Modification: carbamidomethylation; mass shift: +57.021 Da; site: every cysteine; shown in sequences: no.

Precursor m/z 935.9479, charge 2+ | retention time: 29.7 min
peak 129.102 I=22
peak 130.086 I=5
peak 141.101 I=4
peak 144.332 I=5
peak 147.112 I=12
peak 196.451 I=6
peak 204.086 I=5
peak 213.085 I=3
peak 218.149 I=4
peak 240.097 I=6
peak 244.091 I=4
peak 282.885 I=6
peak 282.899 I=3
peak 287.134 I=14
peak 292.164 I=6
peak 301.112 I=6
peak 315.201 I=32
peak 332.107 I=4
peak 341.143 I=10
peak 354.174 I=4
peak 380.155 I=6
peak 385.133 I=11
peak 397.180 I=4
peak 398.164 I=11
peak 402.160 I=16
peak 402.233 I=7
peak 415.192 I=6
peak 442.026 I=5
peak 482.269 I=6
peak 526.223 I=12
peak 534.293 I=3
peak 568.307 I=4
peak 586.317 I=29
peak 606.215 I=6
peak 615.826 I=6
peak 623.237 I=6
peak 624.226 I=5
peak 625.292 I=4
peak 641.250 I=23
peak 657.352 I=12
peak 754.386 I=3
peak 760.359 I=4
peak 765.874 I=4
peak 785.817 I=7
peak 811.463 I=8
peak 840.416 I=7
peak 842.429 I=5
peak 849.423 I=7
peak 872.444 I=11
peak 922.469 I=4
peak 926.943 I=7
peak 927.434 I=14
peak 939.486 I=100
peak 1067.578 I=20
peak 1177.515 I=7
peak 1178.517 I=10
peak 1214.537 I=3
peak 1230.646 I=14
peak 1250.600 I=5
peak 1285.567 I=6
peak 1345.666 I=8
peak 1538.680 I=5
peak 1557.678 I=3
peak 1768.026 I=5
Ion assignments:
129.102  y1-H2O
130.086  y1-NH3
147.112  y1
218.149  y2
240.097  b2
244.091  int QD
287.134  int QTG
292.164  int YK
301.112  int GQD
315.201  y3
341.143  b3
354.174  int PGQA
380.155  b4-H2O
398.164  b4
402.160  int TGQD
402.233  y4
415.192  int QTGQ
526.223  b5
534.293  y11++
568.307  y6-H2O
586.317  y6
615.826  y12++
623.237  b6-H2O
624.226  b6-NH3
641.250  b6
657.352  y7
765.874  y15++
842.429  y9
922.469  y10-NH3
926.943  precursor-H2O++
927.434  precursor-NH3++
939.486  y10
1067.578  y11
1214.537  b11
1230.646  y12
1285.567  b12
1345.666  y13
1538.680  b15-H2O
Possible sequences: {"[-17.0265]-QQTGQDYKPGQAPSSPAK": 0.99}
Molecular formula: C80H123N23O29
Monoisotopic mass: 1869.8857 Da
Error: -2.4 ppm
Bond coverage: 14 of 17
Precursor neutral mass: 1869.881 Da
Stretches of unproven order: Q1-Q2, G10-Q11, P13-S14

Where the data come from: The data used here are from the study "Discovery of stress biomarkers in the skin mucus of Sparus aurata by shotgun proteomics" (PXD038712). The origin of the sample is Sparus aurata. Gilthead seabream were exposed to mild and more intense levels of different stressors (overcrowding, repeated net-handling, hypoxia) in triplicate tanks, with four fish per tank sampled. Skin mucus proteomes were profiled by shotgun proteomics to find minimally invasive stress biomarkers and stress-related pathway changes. Recorded for this sample: material: skin mucus; treatment: hypoxia. Peptides were produced with trypsin as the protease. Note that the instrument was Q Exactive.